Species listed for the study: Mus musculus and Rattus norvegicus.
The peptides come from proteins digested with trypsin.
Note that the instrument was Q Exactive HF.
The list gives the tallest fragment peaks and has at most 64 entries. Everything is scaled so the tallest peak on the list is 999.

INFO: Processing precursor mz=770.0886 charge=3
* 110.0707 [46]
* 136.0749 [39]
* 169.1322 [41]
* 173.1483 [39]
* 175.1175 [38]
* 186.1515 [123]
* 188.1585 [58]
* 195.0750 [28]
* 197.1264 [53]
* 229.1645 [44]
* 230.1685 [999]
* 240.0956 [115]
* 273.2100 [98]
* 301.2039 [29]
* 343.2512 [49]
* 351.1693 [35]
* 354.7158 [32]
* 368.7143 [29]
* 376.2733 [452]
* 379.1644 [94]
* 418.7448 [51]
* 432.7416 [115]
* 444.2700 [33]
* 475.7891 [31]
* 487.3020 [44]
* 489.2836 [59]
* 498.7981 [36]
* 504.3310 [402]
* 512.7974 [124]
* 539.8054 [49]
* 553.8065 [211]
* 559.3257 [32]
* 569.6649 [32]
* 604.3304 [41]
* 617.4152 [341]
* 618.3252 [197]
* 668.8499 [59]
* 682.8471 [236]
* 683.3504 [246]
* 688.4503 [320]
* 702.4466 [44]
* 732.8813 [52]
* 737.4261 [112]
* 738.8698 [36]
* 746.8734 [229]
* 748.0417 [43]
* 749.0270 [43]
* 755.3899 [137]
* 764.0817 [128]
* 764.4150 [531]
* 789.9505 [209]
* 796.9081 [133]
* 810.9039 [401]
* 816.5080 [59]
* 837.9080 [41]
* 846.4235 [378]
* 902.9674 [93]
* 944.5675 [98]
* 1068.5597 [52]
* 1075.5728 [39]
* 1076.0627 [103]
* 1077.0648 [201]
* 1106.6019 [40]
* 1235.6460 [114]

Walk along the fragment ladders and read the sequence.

From precursor m/z 770.0886 and charge 3+, the neutral mass comes to 2307.244 Da.

Here is the y series, read from the C-terminus and starting from water plus a proton (19.018):
y1 376.2733: +357.2555 = K(+229.16)
y2 504.3310: +128.0577 = Q
y3 617.4152: +113.0842 = L/I
y4 688.4503: +71.0351 = A
y5 816.5080: +128.0577 = Q
y6 944.5675: +128.0595 = Q
The gap from the last y ion to the whole peptide (MH+) is 1363.68, which corresponds to residues not identified by this step

b series read N-terminus first; origin at a proton (1.007):
b1 379.1644: +378.1571 = C(+45.99) with the terminal +229.16
b? 1106.6019: +727.4375 = residues not identified by this step
b? 1235.6460: +129.0441 = E

b 1235.6460 plus y 944.5675 differs from the neutral mass plus two protons by 129.05 = E

Sequence with mass gaps: [+229.1629]-C[+45.9877]<gap 727.4375>EEQQALQK[+229.1629]. Each L may be isoleucine.

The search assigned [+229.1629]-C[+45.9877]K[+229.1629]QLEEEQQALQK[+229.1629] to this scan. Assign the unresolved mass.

K[+229.1629]QLE weighs 727.443, for the gap of 727.4375.
Total: 2307.254 Da calculated, 2307.244 Da from the precursor.

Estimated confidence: confident, 99%
Fragment matches:
230.1685 → cleaved tag
351.1693 → a1
368.7143 → b2++
376.2733 → y1
379.1644 → b1
432.7416 → b3++
487.3020 → y2-NH3
489.2836 → b4++
504.3310 → y2
553.8065 → b5++
617.4152 → y3
618.3252 → b6++
682.8471 → b7++
683.3504 → b7++ 13C
688.4503 → y4
746.8734 → b8++
764.0817 → precursor-H2O+++
764.4150 → precursor-NH3+++
810.9039 → b9++
816.5080 → y5
837.9080 → b10-NH3++
846.4235 → b10++
902.9674 → b11++
944.5675 → y6
1106.6019 → b5
1235.6460 → b6